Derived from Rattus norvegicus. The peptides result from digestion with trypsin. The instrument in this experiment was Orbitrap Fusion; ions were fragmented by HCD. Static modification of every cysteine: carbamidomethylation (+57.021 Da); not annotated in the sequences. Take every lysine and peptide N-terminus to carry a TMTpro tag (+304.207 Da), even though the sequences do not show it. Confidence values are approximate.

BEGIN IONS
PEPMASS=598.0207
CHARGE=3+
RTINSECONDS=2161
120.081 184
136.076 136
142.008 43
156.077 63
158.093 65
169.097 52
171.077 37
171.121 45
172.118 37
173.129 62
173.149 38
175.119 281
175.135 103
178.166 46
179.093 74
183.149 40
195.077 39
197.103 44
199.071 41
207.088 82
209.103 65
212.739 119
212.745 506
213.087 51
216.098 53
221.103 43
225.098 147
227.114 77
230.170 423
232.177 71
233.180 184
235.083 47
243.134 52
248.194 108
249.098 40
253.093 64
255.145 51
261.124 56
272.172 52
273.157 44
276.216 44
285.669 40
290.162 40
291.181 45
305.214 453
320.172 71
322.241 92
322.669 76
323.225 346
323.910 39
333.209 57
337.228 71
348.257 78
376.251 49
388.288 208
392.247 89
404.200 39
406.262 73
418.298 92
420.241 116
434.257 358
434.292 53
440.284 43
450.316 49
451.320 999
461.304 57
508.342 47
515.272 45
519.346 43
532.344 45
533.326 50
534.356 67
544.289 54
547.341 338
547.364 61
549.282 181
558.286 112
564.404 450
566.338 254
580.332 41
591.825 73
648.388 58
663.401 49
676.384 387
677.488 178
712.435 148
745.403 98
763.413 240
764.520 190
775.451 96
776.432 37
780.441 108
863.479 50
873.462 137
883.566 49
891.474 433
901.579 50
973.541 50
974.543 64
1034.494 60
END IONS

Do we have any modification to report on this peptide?
Modifications to report: none.

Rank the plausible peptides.
ELESQHSILK, 99%

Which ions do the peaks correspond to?
whole tag at 305.214; a(1) at 406.262; b(1) at 434.257; y(1)-17 at 434.292; y(1) at 451.320; a(2) at 519.346; b(2) at 547.341; b(7)-18^2 at 549.282; b(7)^2 at 558.286; y(2) at 564.404; a(3) at 648.388; b(3) at 676.384; y(3) at 677.488; b(4)-18 at 745.403; b(4) at 763.413; y(4) at 764.520; a(5) at 863.479; b(5)-18 at 873.462; y(5)-18 at 883.566; b(5) at 891.474; y(5) at 901.579

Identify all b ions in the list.
b1, b2, b3, b4, b5 and b7.